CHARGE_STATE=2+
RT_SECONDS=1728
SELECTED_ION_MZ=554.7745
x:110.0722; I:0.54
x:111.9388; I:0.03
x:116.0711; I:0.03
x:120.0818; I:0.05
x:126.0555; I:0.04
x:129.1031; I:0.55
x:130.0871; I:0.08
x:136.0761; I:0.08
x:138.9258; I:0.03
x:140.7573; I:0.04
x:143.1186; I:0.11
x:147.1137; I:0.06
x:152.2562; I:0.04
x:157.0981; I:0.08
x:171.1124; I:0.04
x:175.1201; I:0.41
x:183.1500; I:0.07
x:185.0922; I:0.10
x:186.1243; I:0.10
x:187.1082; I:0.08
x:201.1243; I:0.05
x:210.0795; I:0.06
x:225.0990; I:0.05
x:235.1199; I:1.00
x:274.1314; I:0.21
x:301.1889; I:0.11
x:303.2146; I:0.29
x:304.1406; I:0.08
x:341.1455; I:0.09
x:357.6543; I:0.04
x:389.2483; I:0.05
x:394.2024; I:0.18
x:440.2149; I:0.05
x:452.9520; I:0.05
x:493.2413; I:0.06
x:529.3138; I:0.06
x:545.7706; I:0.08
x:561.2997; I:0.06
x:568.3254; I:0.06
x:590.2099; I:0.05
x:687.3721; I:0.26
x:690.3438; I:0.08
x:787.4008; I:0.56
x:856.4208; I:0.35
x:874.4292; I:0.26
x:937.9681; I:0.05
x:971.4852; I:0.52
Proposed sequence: HPSPEEEKR [99%]
Elemental formula: C46H73N15O17
Monoisotopic mass: 1107.5309 Da
Mass error: +3.2 ppm
Share of listed intensity explained: 63%
Bonds covered: 7 of 8
Taxon: Homo sapiens
Precursor neutral mass: 1107.534 Da
Order not shown by the fragments: none
Fragment assignments: 110.0722 imm(H) | 157.0981 PS-CO internal | 175.1201 y1 | 185.0922 PS internal | 235.1199 b2 | 303.2146 y2 | 304.1406 b3-H2O | 394.2024 y6++ | 545.7706 p-H2O++ | 561.2997 y4 | 690.3438 y5 | 787.4008 y6 | 856.4208 y7-H2O | 874.4292 y7 | 971.4852 y8

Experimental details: The sample was obtained from Homo sapiens. The fragments were produced by HCD.